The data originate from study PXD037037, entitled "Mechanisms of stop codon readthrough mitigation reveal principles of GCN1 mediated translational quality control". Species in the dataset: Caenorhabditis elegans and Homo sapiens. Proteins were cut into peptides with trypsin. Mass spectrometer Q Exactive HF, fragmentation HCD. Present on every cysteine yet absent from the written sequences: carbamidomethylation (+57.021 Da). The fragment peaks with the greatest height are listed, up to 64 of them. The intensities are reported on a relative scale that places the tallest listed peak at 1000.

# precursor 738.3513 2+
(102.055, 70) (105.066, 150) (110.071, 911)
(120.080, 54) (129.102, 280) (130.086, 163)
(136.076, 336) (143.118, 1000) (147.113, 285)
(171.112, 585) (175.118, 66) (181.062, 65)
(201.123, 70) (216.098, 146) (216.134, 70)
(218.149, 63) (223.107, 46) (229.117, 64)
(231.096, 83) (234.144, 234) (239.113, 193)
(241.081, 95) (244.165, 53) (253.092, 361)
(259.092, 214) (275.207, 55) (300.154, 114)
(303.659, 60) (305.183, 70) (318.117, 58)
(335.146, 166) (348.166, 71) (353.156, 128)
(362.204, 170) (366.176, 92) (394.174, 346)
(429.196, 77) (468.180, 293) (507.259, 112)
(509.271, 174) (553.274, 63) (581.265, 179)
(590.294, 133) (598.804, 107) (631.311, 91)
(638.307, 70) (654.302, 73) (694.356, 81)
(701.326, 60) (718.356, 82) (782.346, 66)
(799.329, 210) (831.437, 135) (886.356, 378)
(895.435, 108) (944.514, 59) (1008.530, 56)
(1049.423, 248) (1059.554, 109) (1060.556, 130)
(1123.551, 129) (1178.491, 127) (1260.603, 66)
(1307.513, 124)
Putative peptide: SQHDILQM[Oxidation]ICSK (0.99)
Mods: oxidation on M8 | Chemical formula: C60H102N18O21S2 | Matched intensity: 44% | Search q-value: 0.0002 | Species: Homo sapiens | Stretches of unproven order: S1-Q2, Q7-M8
Peaks accounted for: 110.071: immonium H, 129.102: y1-H2O, 130.086: y1-NH3, 147.113: y1, 216.098: b2, 216.134: y2-H2O, 234.144: y2, 335.146: b3-H2O, 353.156: b3, 366.176: int HDI, 394.174: y3, 468.180: b4, 507.259: y4, 553.274: y9-H2O²⁺, 581.265: b5, 590.294: y5-CH4SO, 694.356: b6, 718.356: y6-CH4SO, 782.346: y6, 831.437: y7-CH4SO, 895.435: y7, 944.514: y8-CH4SO, 1008.530: y8, 1059.554: y9-CH4SO, 1060.556: y9-CH4SO isotope, 1123.551: y9, 1260.603: y10